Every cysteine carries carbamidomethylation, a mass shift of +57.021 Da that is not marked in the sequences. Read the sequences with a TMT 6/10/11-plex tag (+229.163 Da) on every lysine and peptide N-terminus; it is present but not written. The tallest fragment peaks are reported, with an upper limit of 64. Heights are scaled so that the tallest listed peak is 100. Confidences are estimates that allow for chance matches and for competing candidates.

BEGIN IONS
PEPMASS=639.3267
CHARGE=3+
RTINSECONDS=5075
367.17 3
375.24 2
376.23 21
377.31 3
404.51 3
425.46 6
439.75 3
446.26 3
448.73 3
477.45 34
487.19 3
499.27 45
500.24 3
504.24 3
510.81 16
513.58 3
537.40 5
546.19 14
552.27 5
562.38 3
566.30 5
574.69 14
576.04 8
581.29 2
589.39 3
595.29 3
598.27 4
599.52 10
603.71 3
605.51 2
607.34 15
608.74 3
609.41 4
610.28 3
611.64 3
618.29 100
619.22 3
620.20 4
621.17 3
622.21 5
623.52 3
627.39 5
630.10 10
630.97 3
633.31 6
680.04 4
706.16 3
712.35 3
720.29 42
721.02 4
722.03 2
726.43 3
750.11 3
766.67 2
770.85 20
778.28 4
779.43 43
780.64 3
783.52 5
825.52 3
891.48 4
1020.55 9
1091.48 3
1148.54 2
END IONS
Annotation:
* 376.23 = y1+
* 377.31 = y1+ M+1
* 477.45 = y2+
* 510.81 = b6++
* 546.19 = b7++
* 574.69 = b8++
* 618.29 = b3+
* 619.22 = b3+ M+1
* 630.10 = b9-H2O++
* 720.29 = b10++
* 770.85 = b11++
* 778.28 = b4+
* 825.52 = y5+
* 891.48 = b5+
* 1020.55 = b6+
* 1091.48 = b7+
* 1148.54 = b8+
Likeliest peptide: CVECIEAGQYTK
Confidence: near certain, 99%
Runners-up: none
Mods: only the fixed ones
Calculated mass: 1914.9585 Da
Precursor error: -0.1 ppm
Backbone bonds with an ion: 8 of 11
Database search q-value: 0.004
Source protein: Isocitrate dehydrogenase [NADP] (PAPYR_1538, A0ABQ8USP9)
Location: 364-375
Species: Paratrimastix pyriformis
Observed mass: 1914.958 Da
Termini: one end was not made by the enzyme
Residues the ladder does not order: C1-E3, Q9-Y10

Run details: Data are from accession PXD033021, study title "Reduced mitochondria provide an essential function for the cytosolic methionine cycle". Derived from Paratrimastix pyriformis. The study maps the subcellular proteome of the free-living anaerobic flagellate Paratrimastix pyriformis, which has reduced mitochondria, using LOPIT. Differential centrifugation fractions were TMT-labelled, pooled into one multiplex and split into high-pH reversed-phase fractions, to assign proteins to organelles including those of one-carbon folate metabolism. Sample details: material: cells; tmt channels: differential centrifugation subcellular fractions (LOPIT). The proteins underwent trypsin digestion. Fragment spectra were generated by CID and measured on Orbitrap Fusion. Fragment m/z values are accurate only to about 0.5.